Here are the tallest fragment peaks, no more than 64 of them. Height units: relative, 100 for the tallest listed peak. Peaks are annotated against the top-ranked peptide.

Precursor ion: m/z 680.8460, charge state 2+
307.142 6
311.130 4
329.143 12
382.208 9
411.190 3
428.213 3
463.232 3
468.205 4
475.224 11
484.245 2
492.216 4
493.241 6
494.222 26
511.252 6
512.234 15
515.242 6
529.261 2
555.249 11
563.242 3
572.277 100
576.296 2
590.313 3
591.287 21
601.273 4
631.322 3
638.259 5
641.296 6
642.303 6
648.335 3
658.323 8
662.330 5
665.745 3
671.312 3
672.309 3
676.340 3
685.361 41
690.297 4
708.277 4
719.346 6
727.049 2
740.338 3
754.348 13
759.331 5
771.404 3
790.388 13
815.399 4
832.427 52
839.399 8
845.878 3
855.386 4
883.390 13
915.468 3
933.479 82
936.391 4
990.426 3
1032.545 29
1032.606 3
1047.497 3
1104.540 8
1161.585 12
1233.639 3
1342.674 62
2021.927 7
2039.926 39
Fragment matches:
- 475.224: y4
- 572.277: y5 +P
- 685.361: y6 +L
- 832.427: y7 +F
- 933.479: y8 +T
- 1032.545: y9 +V
- 1161.585: y10 +E
- 329.143: b3 +QAE
- 428.213: b4 +V
- 529.261: b5 +T
- 555.249: y5-NH3
- 815.399: y7-NH3
- 915.468: y8-H2O
- 311.130: b3-H2O
- 411.190: b4-NH3
- 511.252: b5-H2O
- 512.234: b5-NH3
- 658.323: b6-H2O
- 771.404: b7-H2O
- 382.208: internal LPGN
Peptide matches:
1. QAEVTFLPGNER (confidence 99%)
Elemental formula: C59H93N17O20
Precursor error: -0.6 ppm
Intensity explained: 55%
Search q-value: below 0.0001
Measured neutral mass: 1359.677 Da
Order taken from the database: Q1-A2, G9-R12

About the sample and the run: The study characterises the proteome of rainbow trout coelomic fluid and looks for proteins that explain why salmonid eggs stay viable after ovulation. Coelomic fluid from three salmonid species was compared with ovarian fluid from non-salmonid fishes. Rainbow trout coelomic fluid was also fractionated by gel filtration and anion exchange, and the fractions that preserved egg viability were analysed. The peptides result from digestion with trypsin. Source instrument: timsTOF Pro.